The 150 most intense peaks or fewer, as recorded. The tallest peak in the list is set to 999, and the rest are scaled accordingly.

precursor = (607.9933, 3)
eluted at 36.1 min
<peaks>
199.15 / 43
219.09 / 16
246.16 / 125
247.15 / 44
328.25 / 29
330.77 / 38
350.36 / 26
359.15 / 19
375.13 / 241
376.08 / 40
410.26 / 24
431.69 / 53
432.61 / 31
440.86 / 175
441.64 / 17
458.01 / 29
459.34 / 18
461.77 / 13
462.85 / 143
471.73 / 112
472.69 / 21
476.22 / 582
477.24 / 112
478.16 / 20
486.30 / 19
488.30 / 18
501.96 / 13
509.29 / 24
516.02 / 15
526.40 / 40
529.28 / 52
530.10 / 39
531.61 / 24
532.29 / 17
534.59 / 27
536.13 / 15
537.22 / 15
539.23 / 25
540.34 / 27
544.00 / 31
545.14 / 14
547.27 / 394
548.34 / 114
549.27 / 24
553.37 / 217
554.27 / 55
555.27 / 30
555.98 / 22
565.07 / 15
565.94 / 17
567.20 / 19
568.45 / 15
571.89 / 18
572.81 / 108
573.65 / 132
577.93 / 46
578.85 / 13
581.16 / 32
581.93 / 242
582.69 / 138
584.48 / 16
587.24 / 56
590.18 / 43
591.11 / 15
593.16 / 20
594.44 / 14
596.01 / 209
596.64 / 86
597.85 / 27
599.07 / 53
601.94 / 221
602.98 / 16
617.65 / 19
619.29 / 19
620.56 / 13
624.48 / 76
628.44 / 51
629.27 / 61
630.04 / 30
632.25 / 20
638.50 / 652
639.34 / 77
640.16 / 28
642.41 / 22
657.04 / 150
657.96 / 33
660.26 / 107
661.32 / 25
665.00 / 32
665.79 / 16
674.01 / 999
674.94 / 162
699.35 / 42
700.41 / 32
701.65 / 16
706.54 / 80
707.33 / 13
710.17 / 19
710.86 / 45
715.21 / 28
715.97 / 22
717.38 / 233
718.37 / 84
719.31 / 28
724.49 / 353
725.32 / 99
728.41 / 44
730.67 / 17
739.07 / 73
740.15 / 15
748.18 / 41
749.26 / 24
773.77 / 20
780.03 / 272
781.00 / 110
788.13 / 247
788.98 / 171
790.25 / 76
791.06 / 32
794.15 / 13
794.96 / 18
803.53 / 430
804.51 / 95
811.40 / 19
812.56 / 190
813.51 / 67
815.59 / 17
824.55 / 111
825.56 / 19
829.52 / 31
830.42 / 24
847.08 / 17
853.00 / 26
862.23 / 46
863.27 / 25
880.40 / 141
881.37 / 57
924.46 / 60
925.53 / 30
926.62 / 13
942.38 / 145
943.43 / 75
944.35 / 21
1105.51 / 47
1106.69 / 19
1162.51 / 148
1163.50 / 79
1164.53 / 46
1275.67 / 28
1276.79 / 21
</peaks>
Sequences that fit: {"VVEGTLETIYGIATEAR": "99%"}
Theoretical neutral mass: 1820.9520 Da
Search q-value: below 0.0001
Residues the ladder does not order: G4-E7
Peak labels: 199.15 b2+ | 246.16 y2+ | 328.25 b3+ | 375.13 y3+ | 376.08 y3+ iso1 | 440.86 y8++ | 462.85 b9-H2O++ | 471.73 b9++ | 476.22 y4+ | 477.24 y4+ iso1 | 547.27 y5+ | 548.34 y5+ iso1 | 553.37 b10++ | 572.81 b11-H2O++ | 581.93 b11++ | 601.94 prec-H2O+++ | 638.50 b12++ | 660.26 y6+ | 661.32 y6+ iso1 | 674.01 b13++ | 699.35 y7-H2O+ | 717.38 y7+ | 718.37 y7+ iso1 | 724.49 b14++ | 728.41 b7+ | 780.03 b15-H2O++ | 803.53 y15-H2O++ | 812.56 y15++ | 824.55 b16++ | 829.52 b8+ | 880.40 y8+ | 881.37 y8+ iso1 | 924.46 b9-H2O+ | 925.53 b9-H2O+ iso1 | 942.38 b9+ | 943.43 b9+ iso1 | 1105.51 b10+ | 1106.69 b10+ iso1 | 1162.51 b11+ | 1163.50 b11+ iso1 | 1275.67 b12+ | 1276.79 b12+ iso1

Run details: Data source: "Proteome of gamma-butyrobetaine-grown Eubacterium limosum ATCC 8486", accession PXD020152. Organism(s): Eubacterium limosum. The sample: strain: ATCC 8486; genome: CP019962.1; material: cells; treatment: gamma-butyrobetaine as growth substrate; dose: 50 mM; medium: defined anaerobic low salt medium. Digestion protease: trypsin. MS instrument: Orbitrap Fusion. MS2 resolution: low (0.5 m/z tolerance).